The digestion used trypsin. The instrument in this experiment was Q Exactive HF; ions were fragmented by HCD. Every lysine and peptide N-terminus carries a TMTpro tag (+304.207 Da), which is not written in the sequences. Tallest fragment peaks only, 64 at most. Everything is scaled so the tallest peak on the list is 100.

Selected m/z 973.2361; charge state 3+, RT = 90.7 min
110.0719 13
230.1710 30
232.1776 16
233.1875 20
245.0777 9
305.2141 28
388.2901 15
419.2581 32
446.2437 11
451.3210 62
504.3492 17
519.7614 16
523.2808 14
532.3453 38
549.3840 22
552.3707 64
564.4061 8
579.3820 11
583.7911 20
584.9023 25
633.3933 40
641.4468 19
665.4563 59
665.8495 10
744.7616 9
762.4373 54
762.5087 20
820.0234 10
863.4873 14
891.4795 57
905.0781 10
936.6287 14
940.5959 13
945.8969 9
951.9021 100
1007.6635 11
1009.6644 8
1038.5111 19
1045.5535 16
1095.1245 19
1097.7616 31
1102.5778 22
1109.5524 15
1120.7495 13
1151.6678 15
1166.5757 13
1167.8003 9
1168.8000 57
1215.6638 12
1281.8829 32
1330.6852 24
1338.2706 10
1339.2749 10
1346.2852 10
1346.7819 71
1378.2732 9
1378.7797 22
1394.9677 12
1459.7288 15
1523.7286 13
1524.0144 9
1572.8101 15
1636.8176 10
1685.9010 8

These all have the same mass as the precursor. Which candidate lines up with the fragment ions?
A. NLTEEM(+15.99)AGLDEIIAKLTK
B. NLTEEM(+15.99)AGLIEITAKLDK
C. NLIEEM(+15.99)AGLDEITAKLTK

Choice A (NLTEEM(+15.99)AGLDEIIAKLTK).

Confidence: 0.99
Fragment ions:
- 245.0777: int DE
- 305.2141: cleaved tag
- 419.2581: b1+
- 451.3210: y1+
- 504.3492: a2+
- 532.3453: b2+
- 549.3840: y4++
- 552.3707: y2+
- 584.9023: y5++
- 633.3933: b3+
- 641.4468: y6++
- 665.4563: y3+
- 762.4373: b4+
- 762.5087: y8++
- 820.0234: y9++
- 863.4873: a5+
- 891.4795: b5+
- 905.0781: y11++
- 940.5959: y12++
- 951.9021: prec-CH4SO+++
- 1038.5111: b6+
- 1045.5535: b7-CH4SO+
- 1097.7616: y4+
- 1102.5778: b8-CH4SO+
- 1109.5524: b7+
- 1166.5757: b8+
- 1168.8000: y5+
- 1215.6638: b9-CH4SO+
- 1281.8829: y6+
- 1330.6852: b10-CH4SO+
- 1394.9677: y7+
- 1459.7288: b11-CH4SO+
- 1523.7286: b11+
- 1524.0144: y8+
- 1572.8101: b12-CH4SO+
- 1636.8176: b12+
- 1685.9010: b13-CH4SO+